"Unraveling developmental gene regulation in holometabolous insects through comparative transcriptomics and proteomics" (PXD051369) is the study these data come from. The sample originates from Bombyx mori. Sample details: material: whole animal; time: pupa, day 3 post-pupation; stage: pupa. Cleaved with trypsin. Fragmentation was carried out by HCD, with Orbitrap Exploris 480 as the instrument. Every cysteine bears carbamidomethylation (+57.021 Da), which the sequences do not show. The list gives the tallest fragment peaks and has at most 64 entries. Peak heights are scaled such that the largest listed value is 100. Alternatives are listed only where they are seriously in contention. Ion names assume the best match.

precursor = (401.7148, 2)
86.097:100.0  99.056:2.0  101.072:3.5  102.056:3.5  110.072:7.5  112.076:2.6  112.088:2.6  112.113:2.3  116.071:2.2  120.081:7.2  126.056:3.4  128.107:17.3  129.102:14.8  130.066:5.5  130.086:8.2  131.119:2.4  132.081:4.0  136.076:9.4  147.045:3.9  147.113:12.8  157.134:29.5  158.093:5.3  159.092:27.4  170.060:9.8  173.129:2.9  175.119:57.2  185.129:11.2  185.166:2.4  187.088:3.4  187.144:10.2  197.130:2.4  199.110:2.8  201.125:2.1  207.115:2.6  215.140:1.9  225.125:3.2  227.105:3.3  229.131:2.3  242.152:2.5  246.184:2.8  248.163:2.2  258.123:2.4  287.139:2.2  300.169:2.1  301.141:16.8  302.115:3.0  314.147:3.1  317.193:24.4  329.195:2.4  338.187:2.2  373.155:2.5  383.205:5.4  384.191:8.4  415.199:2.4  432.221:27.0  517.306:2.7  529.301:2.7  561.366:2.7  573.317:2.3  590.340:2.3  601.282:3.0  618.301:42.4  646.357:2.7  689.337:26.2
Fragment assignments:
175.119  y1
317.193  y3
432.221  y4
618.301  y5
689.337  y6
185.129  b2
158.093  y1-17
229.131  y2-17
300.169  y3-17
415.199  y4-17
301.141  y5-17(2+)
157.134  a2
258.123  int. AW
302.115  int. WD
373.155  int. AWD
86.097  imm L/I
112.088  imm R-17
159.092  imm W
Peptide call: LAWDAAR 0.98
Molecular formula: C36H55N11O10 | Theoretical neutral mass: 801.4133 Da | Error: +2.1 ppm | Matched intensity: 65% | Bond coverage: 5 of 6 | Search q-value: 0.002 | Species: Bombyx mori | Order not fixed by the main ion series: none